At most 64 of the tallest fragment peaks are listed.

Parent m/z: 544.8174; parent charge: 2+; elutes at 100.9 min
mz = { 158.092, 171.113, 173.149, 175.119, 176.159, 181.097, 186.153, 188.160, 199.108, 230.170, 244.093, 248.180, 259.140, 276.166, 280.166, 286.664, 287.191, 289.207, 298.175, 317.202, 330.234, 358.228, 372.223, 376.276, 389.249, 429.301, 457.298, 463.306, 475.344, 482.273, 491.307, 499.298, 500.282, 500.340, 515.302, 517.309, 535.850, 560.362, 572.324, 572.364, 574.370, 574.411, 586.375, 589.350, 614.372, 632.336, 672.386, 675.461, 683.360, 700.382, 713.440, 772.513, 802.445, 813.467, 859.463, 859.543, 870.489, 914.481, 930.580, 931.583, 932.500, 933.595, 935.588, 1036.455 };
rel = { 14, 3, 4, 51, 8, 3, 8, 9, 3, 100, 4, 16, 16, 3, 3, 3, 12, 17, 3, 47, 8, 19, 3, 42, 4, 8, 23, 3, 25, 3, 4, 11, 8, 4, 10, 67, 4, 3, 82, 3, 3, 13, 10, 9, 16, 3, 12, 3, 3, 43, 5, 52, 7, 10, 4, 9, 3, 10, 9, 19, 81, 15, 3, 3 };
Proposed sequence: (tmt)-GAVDQLTR - 0.99
PTMs: a TMT 6/10/11-plex tag on the N-terminus | Explained intensity: 50% | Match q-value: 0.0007 | From protein: Plasminogen activator inhibitor 1 (SERPINE1, P05121) | Observed mass: 1087.620 Da | Residues whose order the peaks leave open: none
Interpreted peaks: 158.09 y1-17, 175.12 y1, 230.17 cleaved tag, 259.14 y2-17, 276.17 y2, 287.19 b1, 330.23 a2, 358.23 b2, 372.22 y3-17, 389.25 y3, 429.30 a3, 457.30 b3, 499.30 y4-18, 500.28 y4-17, 517.31 y4, 572.32 b4, 632.34 y5, 672.39 a5, 683.36 b5-17, 700.38 b5, 802.45 y7, 813.47 b6

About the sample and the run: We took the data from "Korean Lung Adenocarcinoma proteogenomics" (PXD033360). This sample is of Homo sapiens origin. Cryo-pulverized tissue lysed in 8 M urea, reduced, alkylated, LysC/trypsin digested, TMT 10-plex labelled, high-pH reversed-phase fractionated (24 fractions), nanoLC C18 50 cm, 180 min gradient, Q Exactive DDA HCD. Conditions of this sample: material: lung tissue; clinical group: never-smoker lung adenocarcinoma without EGFR or ALK alteration; extract: tryptic peptides, high-pH reversed-phase fraction, global proteome; fraction: 9. The digestion used trypsin. MS/MS on Q Exactive, fragmentation by HCD.